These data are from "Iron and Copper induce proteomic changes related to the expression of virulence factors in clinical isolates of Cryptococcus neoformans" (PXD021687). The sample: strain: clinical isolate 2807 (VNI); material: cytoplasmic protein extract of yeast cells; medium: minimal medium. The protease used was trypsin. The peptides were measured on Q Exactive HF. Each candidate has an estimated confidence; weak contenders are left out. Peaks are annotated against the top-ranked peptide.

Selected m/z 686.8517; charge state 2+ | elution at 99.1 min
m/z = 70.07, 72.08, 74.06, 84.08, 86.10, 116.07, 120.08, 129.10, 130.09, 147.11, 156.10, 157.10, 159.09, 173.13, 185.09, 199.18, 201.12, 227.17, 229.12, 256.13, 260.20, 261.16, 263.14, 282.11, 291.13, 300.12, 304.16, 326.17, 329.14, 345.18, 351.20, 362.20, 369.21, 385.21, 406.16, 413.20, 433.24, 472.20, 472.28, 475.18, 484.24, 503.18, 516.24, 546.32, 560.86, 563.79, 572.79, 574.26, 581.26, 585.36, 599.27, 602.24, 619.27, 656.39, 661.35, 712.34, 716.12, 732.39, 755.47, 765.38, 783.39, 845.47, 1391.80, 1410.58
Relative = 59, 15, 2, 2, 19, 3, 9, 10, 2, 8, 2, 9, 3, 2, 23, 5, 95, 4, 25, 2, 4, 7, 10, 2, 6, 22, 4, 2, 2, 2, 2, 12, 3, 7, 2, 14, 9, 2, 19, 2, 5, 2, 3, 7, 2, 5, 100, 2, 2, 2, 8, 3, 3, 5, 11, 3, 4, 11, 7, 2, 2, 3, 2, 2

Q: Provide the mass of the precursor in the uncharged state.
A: With 1.00728 as the proton mass, (m/z − 1.00728) × 2 = 1371.689 Da.

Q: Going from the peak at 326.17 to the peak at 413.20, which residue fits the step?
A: Gap 87.03: serine (S), residue mass 87.03.

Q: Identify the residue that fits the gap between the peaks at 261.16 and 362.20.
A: The distance between the peaks is 101.04, which fits the residue mass of threonine (T), 101.05.

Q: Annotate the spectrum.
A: 70.07 -> immonium P; 74.06 -> immonium T; 84.08 -> immonium K-NH3; 86.10 -> immonium L/I; 129.10 -> y1-H2O; 130.09 -> y1-NH3; 147.11 -> y1; 157.10 -> internal PS-CO; 185.09 -> internal PS; 201.12 -> a2; 229.12 -> b2; 261.16 -> y2; 282.11 -> internal PSD-H2O; 300.12 -> internal PSD; 326.17 -> b3; 345.18 -> y3-NH3; 362.20 -> y3; 385.21 -> a4; 413.20 -> b4; 433.24 -> y4; 484.24 -> internal PSDLA; 546.32 -> y5; 563.79 -> y11-H2O^2+; 572.79 -> y11^2+; 599.27 -> internal PSDLAD; 661.35 -> y6; 712.34 -> b7; 732.39 -> y7; 845.47 -> y8

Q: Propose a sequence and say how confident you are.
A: DIPSDLADLATNK
Chance of being right: 99%
Close rivals: none found

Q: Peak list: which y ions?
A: y1, y2, y3, y4, y5, y6, y7, y8 and y11.

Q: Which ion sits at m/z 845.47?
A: Ion y8 is the peak at m/z 845.47: the last 8 residues (LADLATNK), charge 1+.

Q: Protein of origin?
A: Bifunctional purine biosynthesis protein ADE16 (ADE16, J9VJP1), residues 81 to 93.

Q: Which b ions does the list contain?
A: b2, b3, b4 and b7.